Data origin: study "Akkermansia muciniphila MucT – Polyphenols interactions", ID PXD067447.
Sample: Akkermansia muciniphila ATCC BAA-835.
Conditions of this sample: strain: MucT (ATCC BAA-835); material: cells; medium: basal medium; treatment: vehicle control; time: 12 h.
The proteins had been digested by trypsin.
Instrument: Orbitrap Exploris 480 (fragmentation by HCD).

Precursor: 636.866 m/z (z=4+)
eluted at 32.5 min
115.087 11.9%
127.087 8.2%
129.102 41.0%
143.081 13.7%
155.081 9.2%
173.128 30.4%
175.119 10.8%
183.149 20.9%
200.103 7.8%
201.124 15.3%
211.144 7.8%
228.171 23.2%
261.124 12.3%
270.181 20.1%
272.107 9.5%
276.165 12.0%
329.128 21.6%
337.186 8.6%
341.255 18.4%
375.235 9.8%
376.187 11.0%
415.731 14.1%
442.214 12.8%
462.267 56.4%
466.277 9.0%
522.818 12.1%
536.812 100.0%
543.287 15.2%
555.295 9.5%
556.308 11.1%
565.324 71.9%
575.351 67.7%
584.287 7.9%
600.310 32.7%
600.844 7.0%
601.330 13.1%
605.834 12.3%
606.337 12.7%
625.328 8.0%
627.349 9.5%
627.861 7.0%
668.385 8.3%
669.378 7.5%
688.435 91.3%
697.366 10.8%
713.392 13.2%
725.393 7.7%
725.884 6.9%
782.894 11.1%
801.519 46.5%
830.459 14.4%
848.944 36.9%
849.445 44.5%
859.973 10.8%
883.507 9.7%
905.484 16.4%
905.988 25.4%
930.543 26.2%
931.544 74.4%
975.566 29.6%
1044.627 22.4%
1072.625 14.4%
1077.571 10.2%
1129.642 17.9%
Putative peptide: TVVDQVSLKVGHGEIVGLLGPNGAGK
Conf.: 0.90
Elemental formula: C112H190N32O35 | Explained intensity: 13% | Cleavages seen: 7 of 25 | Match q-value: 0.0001 | Residues whose order the peaks leave open: T1-V2, V3-Q5, V6-E14, I15-V16, G20-K26
Assignments: 129.10 [y1-H2O] | 600.31 [y7] | 173.13 [a2] | 201.12 [b2] | 543.29 [b5] | 713.39 [y8] | 859.97 [b17^2] | 883.51 [y10] | 625.33 [b6-NH3] | 725.39 [b14^2]